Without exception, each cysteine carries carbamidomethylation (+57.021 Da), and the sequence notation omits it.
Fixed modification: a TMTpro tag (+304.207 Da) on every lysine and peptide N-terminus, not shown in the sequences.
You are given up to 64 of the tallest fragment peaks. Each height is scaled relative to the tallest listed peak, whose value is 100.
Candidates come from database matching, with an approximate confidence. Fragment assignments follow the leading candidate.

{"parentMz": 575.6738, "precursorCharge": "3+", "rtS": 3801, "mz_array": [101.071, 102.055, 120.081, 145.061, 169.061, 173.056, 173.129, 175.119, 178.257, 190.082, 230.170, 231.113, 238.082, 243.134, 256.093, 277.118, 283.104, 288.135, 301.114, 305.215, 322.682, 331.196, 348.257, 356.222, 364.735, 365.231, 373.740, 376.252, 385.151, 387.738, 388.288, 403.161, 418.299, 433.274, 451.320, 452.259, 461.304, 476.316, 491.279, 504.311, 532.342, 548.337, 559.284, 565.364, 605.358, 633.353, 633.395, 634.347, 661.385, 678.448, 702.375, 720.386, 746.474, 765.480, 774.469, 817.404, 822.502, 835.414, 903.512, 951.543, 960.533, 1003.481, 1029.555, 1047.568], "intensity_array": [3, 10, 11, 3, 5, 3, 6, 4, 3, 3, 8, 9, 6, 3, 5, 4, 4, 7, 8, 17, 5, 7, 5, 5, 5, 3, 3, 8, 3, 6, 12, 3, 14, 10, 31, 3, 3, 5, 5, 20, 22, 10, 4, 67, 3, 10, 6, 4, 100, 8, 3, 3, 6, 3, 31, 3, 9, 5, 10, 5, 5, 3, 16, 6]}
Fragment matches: 451.320 (y1) | 565.364 (y2) | 678.448 (y3) | 765.480 (y4) | 822.502 (y5) | 951.543 (y6) | 418.299 (b1) | 532.342 (b2) | 661.385 (b3) | 774.469 (b4) | 903.512 (b5) | 960.533 (b6) | 1047.568 (b7) | 548.337 (y2-NH3) | 1029.555 (b7-H2O) | 633.395 (a3) | 746.474 (a4) | 145.061 (int GS) | 243.134 (int EI) | 102.055 (imm. E) | 305.215 (cleaved tag)
Putative IDs:
#1 LNEIEGSLNK (confident, 99%)
PTMs: only the fixed ones
Calculated mass: 1723.9965 Da
Precursor error: +1.8 ppm
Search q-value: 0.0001
Protein match: Laminin subunit gamma-1 (Lamc1, P02468)
Protein's organism: Mus musculus
Observed mass: 1724.000 Da
Order not shown by the fragments: none

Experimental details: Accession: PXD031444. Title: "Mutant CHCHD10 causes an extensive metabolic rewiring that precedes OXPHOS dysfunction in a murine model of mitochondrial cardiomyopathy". Taxon: Mus musculus. Sample details: material: heart. Protein digestion was performed with trypsin. Measured on Orbitrap Fusion Lumos (HCD).